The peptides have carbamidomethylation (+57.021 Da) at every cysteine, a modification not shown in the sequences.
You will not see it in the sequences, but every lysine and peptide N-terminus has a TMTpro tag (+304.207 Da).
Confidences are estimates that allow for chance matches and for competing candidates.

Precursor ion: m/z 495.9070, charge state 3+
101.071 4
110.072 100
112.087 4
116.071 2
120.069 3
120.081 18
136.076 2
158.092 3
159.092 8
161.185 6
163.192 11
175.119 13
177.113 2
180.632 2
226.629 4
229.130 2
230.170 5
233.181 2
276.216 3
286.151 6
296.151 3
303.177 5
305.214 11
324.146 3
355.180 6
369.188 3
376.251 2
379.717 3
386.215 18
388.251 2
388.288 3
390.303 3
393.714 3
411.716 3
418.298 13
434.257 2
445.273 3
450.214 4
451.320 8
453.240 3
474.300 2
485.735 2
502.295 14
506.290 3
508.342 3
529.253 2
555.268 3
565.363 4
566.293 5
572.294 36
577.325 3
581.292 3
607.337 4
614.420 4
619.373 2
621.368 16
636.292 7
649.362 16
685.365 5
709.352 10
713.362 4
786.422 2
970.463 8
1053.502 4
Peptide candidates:
1. M[Oxidation]GGFHWM[Oxidation]QR: high
Cleavages seen: 6 of 8; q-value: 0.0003; Residues whose order the peaks leave open: M1-G3
Peak assignments:
110.072  immonium H
572.294  y4-CH4SO
120.081  immonium F
386.215  y3-CH4SO
649.362  b4-CH4SO
502.295  b3-CH4SO
175.119  y1
305.214  intact tag
709.352  y5-CH4SO
970.463  y8-CH4SO
159.092  immonium W
636.292  y4
286.151  y2-NH3
566.293  b3
303.177  y2
685.365  a4
713.362  b4
101.071  immonium Q
450.214  y3
112.087  immonium R-NH3
158.092  y1-NH3
445.273  b2-CH4SO
786.422  b5-CH4SO

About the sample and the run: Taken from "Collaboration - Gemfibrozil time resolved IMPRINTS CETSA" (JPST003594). This sample is of Homo sapiens origin. Conditions of this sample: strain: PC3; fraction: 12. The digest was prepared with trypsin. Instrument: Q Exactive (fragmentation by HCD).